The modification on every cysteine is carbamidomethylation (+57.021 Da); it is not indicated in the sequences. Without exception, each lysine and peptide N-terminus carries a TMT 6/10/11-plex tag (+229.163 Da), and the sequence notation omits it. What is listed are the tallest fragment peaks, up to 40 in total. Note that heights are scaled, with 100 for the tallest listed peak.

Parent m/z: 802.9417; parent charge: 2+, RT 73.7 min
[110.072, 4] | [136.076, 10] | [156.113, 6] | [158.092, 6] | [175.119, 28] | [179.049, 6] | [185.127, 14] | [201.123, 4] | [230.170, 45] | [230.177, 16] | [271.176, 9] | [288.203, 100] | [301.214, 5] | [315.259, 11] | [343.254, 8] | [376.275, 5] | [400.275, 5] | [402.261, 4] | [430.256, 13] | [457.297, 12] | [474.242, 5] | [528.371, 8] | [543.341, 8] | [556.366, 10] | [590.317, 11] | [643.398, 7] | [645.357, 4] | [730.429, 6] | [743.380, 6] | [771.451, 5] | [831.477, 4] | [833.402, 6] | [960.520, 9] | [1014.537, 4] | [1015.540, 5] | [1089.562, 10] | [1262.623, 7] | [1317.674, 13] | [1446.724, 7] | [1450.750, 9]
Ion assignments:
y2: 288.203
intact tag: 230.170
y1: 175.119
b11: 1317.674
b3: 457.297
a1: 315.259
b4: 556.366
b9: 1089.562
y2-NH3: 271.176
b8: 960.520
b1: 343.254
a4: 528.371
b5: 643.398
y12: 1262.623
y1-NH3: 158.092
b6: 730.429
b2: 400.275
b7: 831.477
y5: 645.357
Proposed peptides:
1) LGGVSSTEELDIR [0.99]
Modifications: only the fixed ones
Chemical formula: C65[13C]4H118N17[15N]O25
Calculated monoisotopic mass: 1603.8620 Da
Precursor mass error: +4.3 ppm
Cleavages seen: 11 of 12
Taxon: Homo sapiens
Measured neutral mass: 1603.869 Da
Residues the ladder does not order: L10-D11

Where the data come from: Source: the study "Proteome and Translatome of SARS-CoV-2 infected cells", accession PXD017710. organism=Homo sapiens. Sample details: run type: fraction series; material: cells; fraction: 2. Proteolysis: trypsin. Fragmentation: HCD; instrument: Q Exactive HF.